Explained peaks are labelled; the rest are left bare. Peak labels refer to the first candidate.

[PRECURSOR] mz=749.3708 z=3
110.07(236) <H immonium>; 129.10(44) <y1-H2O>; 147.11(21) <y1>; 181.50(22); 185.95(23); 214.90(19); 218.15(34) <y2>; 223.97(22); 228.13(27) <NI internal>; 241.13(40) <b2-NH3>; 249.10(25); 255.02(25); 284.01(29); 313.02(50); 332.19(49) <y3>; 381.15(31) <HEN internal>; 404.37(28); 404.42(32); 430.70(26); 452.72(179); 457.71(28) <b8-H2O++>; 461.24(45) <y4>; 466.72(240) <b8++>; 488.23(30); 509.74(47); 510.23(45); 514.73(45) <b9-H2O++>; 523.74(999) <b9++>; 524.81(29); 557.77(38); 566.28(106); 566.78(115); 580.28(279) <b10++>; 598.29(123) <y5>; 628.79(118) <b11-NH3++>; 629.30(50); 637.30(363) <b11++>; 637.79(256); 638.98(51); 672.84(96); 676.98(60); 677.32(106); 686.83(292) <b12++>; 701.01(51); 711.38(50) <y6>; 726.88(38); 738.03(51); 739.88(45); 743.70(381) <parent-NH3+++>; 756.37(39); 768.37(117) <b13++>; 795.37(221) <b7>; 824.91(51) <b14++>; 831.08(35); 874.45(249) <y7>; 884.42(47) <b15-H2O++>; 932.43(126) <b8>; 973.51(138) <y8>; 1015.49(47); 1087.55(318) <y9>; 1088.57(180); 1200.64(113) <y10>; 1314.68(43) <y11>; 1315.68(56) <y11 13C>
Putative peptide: TREFSSSHNINVYIHENAK
ID confidence: 99%
Lower-ranked matches: none
Mods: none; Formula: C97H148N30O32; Calculated mass: 2245.0876 Da; Bonds covered: 12 of 18; Measured neutral mass: 2245.091 Da; Order taken from the database: T1-S7

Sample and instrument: In terms of species, the sample is from Homo sapiens. Protease used: trypsin. Fragmentation | HCD.